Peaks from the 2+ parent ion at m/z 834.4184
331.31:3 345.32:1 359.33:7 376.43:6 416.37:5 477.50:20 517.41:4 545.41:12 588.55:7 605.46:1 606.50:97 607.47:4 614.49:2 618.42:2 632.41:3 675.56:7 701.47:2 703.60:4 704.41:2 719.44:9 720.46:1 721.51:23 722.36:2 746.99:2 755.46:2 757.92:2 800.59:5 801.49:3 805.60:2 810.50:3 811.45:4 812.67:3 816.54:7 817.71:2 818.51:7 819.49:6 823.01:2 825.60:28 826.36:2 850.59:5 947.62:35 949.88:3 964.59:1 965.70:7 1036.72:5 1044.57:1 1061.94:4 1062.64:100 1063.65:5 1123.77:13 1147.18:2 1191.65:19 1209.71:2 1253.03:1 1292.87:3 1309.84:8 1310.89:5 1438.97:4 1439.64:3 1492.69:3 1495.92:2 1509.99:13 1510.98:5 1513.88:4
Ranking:
1. [TMT6plex]-EGESSVEN[Deamidated]ETK[TMT6plex] (firm, 99%)
Elemental formula: C63[13C]8H116N14[15N]2O29 | Intensity explained: 81% | Cleavages seen: 10 of 10 | From protein: Caveolae-associated protein 2 (Cavin2, Q63918) | Protein positions: 304-314 | Residues the ladder does not order: none
What each peak is:
  1062.64 b8
  606.50 y3
  947.62 b7
  825.60 precursor-18^2
  721.51 y4
  477.50 y2
  1191.65 b9
  1123.77 y8
  545.41 b3
  719.44 b5
  1309.84 y10
  818.51 b6
  588.55 y3-18
  359.33 b1
  376.43 y1
  416.37 b2
  850.59 y5
  1310.89 y10 iso1
  1063.65 b8 iso1
  1036.72 y7
  800.59 b6-18
  703.60 y4-18
  517.41 a3
  607.47 y3 iso1
  632.41 b4
  331.31 a1
  801.49 b6-18 iso1
  701.47 b5-18
  614.49 b4-18
  722.36 y4 iso1
  720.46 b5 iso1
  1044.57 b8-18

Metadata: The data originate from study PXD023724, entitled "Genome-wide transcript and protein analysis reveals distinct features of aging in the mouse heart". Sample from Mus musculus. The sample: strain: Diversity Outbred; material: heart; mixed in run: 10 mice of ages 6, 12 and 18 months, both sexes. Proteolysis was carried out with trypsin. Mass spectrometer Orbitrap Fusion, fragmentation CID. Fragment masses are of low resolution, good to about 0.5 m/z.